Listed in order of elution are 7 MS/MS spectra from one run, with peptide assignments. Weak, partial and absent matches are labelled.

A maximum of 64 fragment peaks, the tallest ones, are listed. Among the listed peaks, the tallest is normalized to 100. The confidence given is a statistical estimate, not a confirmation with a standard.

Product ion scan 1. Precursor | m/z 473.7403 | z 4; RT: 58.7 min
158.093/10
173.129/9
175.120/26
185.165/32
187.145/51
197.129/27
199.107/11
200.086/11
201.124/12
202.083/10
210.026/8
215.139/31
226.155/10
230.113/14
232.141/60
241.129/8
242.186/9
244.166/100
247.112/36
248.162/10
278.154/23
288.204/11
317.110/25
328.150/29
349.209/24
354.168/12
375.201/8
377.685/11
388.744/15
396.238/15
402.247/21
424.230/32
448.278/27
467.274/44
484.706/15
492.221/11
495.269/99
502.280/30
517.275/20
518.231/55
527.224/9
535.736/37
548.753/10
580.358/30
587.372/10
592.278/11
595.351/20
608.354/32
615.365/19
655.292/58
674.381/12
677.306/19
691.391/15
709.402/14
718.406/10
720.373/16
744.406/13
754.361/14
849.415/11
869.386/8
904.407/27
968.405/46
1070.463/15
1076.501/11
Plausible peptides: {"RD[-18.0106]GLALTLSNDVHGNDGR": "strong"}
Explained peaks:
b(5): 495.27
y(2): 232.14
y(6): 655.29
y(5): 518.23
a(5): 467.27
y(10) 2+: 535.74
b(4): 424.23
b(6): 608.35
a(6): 580.36
y(6) 2+: 328.15
y(1): 175.12
internal SND: 317.11
a(4): 396.24
y(10): 1070.46
b(7)-H2O: 691.39
b(7): 709.40
y(7): 754.36
y(9) 2+: 492.22
y(11) 2+: 592.28
y(7) 2+: 377.69
y(1)-NH3: 158.09
y(10)-NH3 2+: 527.22
y(8): 869.39

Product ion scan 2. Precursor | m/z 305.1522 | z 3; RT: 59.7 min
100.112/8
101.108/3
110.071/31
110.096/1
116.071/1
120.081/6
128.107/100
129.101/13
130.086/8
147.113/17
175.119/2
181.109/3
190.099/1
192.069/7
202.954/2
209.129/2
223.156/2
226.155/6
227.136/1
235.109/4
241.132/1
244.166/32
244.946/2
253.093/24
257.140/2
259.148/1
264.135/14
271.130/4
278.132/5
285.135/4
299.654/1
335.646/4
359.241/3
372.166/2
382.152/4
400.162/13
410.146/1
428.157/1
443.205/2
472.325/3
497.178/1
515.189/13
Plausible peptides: {"[+42.0106]-IDFHDPK": "strong"}
Explained peaks:
a(1): 128.11
y(2): 244.17
Imm-H: 110.07
internal HD: 253.09
y(1): 147.11
internal DFH: 400.16
y(1)-H2O: 129.10
internal DFHD: 515.19
y(1)-NH3: 130.09
Imm-F: 120.08
y(2)-H2O: 226.16
b(4) 2+: 278.13
b(2): 271.13
internal FH: 285.14
b(5) 2+: 335.65
Imm-K: 101.11
internal FH-CO: 257.14

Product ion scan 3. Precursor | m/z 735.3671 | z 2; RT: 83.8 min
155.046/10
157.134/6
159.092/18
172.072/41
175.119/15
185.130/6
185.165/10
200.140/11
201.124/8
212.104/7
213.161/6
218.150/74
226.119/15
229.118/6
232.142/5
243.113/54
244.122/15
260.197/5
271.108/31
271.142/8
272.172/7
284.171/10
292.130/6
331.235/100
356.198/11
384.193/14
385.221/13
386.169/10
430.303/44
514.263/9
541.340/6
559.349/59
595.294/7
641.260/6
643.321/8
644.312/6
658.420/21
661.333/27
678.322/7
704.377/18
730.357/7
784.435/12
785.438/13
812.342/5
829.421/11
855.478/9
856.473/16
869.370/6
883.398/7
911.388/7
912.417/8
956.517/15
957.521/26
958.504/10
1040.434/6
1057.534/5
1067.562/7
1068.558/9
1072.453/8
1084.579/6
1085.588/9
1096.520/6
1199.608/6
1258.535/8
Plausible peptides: {"GNVDKFC[+47.9847]VEVLAK": "strong"}
Explained peaks:
y(3): 331.24
y(2): 218.15
y(5): 559.35
y(4): 430.30
b(2): 172.07
b(6): 661.33
y(6): 658.42
y(2)-H2O: 200.14
b(2)-NH3: 155.05
internal VL-CO: 185.17
b(4): 386.17
b(5): 514.26
b(3): 271.14
b(6)-H2O: 643.32
y(2)-NH3: 201.12
b(8): 911.39
a(8): 883.40
y(9)-NH3: 1067.56
y(5)-H2O: 541.34
y(9): 1084.58
y(10): 1199.61
internal LA-CO: 157.13
b(9): 1040.43
internal VL: 213.16
internal LA: 185.13
internal VE: 229.12
b(6)-NH3: 644.31

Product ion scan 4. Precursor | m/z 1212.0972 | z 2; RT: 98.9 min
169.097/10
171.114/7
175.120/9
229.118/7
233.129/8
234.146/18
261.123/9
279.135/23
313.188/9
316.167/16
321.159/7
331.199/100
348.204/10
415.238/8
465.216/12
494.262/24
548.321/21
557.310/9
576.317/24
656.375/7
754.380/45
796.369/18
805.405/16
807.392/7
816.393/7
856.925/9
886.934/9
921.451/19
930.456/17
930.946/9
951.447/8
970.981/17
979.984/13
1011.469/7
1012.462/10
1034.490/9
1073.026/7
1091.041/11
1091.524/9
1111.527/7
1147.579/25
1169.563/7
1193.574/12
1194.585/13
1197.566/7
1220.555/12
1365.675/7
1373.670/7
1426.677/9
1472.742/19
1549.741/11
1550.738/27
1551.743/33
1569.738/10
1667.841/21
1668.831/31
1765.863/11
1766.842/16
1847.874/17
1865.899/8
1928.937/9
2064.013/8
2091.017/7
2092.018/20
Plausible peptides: {"LGAPAFVSQ[+0.9840]PHFLDADPYYPSK isolated at M+2": "moderate", "LGAPAFVSQPHFLDADPYYPSK isolated at M+3": "very weak"}
The extra dalton could be deamidation or an isotope peak.
Explained peaks (best match):
y(3): 331.20
y(6): 754.38
y(13) 2nd isotope: 1551.74
y(13) isotope: 1550.74
y(4): 494.26
b(19) isotope: 2092.02
y(2): 234.15
y(16)-NH3: 1847.87
internal PAF: 316.17
y(13): 1549.74
b(6): 557.31
y(3)-H2O: 313.19
internal PAFV: 415.24
b(2): 171.11
b(7): 656.38
b(19): 2091.02

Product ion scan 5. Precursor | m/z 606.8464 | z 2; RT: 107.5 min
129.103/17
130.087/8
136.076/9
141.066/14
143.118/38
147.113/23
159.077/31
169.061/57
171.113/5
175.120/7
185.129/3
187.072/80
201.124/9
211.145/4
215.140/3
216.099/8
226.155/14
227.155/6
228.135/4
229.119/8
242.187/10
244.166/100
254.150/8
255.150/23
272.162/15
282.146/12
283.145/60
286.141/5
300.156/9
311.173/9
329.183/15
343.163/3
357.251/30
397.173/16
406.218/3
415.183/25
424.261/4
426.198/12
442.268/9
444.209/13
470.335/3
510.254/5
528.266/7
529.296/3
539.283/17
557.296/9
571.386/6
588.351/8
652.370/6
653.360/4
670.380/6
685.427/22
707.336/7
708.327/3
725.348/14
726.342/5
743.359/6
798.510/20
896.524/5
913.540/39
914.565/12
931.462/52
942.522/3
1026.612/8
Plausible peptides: {"[+42.0106]-SGLDLNTILPK": "moderate"}
Explained peaks:
y(2): 244.17
b(2): 187.07
b(2)-H2O: 169.06
y(8): 913.54
internal GL-CO: 143.12
a(2): 159.08
y(3): 357.25
b(4): 415.18
y(1): 147.11
y(6): 685.43
y(7): 798.51
y(1)-H2O: 129.10
b(4)-H2O: 397.17
a(3): 272.16
internal LNT: 329.18
b(7)-H2O: 725.35
y(2)-H2O: 226.16
internal DLNT: 444.21
b(3)-H2O: 282.15
internal LD-CO: 201.12
internal LNT-H2O: 311.17
internal LNTI: 442.27
b(3): 300.16
internal NT: 216.10
y(1)-NH3: 130.09
internal LD: 229.12
b(5): 528.27
y(5): 571.39
b(7): 743.36
b(5)-H2O: 510.25
internal GL: 171.11
internal GLD: 286.14
internal LP: 211.15
internal LN: 228.14
y(4): 470.34
internal TI: 215.14
internal DLN: 343.16

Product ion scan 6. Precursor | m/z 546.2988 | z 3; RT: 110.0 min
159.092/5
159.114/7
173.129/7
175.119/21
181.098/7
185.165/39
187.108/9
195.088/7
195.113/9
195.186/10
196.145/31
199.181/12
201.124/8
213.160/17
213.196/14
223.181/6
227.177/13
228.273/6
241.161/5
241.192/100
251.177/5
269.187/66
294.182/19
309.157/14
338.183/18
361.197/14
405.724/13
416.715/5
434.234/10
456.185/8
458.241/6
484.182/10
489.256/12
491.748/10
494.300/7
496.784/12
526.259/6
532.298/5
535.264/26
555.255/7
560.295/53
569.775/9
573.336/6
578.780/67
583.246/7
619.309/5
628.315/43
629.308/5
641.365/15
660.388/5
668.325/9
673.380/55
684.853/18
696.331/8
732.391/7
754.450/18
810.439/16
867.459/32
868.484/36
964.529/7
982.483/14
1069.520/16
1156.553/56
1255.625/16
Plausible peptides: {"[+42.0106]-ILIVSSDGHLAQWR": "moderate"}
Explained peaks:
a(2): 241.19
y(10) 2+: 578.78
b(2): 269.19
y(10): 1156.55
y(5): 673.38
y(4): 560.30
y(11) 2+: 628.32
internal IV-CO: 185.17
y(7): 867.46
y(9) 2+: 535.26
y(1): 175.12
y(12) 2+: 684.85
internal IV: 213.16
y(6): 810.44
y(11): 1255.63
y(9): 1069.52
y(8): 982.48
y(2): 361.20
y(6) 2+: 405.72
internal LI: 227.18
internal LI-CO: 199.18
y(3): 489.26
y(7) 2+: 434.23
y(8) 2+: 491.75
y(10)-H2O 2+: 569.78
internal VS: 187.11
internal GH: 195.09
y(13)-H2O 2+: 732.39
internal VS-CO: 159.11
y(9)-H2O 2+: 526.26
y(11)-H2O 2+: 619.31
b(2)-H2O: 251.18
Imm-W: 159.09

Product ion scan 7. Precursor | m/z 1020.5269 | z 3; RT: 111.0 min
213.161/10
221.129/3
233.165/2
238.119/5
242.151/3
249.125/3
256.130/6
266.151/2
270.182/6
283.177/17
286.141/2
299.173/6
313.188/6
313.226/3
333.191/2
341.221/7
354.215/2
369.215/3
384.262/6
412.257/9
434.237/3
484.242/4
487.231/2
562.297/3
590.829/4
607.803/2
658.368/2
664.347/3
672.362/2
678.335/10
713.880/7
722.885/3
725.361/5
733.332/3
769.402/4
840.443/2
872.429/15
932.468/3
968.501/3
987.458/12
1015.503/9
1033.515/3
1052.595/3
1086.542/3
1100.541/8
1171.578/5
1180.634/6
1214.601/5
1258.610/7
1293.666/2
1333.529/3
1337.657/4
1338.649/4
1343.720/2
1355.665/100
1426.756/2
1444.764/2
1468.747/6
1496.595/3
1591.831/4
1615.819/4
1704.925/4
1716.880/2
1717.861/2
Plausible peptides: {"VLGAAPK[+57.0215]PFNQYTFIPSALDFYQTSAR": "moderate"}
Explained peaks:
y(12): 1355.67
internal PK[+57.0215]: 283.18
y(7): 872.43
y(8): 987.46
y(12) 2+: 678.34
b(2): 213.16
b(5): 412.26
y(9): 1100.54
b(4): 341.22
y(11): 1258.61
b(13)-H2O 2+: 713.88
b(3): 270.18
internal LGAA: 313.19
internal PSA: 256.13
a(5): 384.26
y(13): 1468.75
y(10): 1171.58
y(6): 725.36
internal PSA-H2O: 238.12
internal PK[+57.0215]PFNQ: 769.40
y(12)-NH3: 1338.65
b(11) 2+: 590.83
y(12)-H2O: 1337.66
internal PSALD: 484.24
b(15): 1704.93
y(14): 1615.82
b(14): 1591.83
internal LGA: 242.15
y(5): 562.30
b(10): 1052.60
y(4): 434.24
a(4): 313.23
internal TF-CO: 221.13
internal TF: 249.13
b(13) 2+: 722.89
internal IPSA: 369.22
internal APK[+57.0215]: 354.22
y(15): 1716.88
b(13)-H2O: 1426.76
b(12): 1343.72
internal PFNQ: 487.23
b(13): 1444.76
y(3): 333.19
b(12) 2+: 672.36

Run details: Sampled organism(s): Bombyx mori. Experimental condition: material: whole animal; time: pupa, day 3 post-pupation; stage: pupa. Enzyme used for proteolysis: trypsin. Spectra were recorded on Orbitrap Exploris 480 using HCD fragmentation.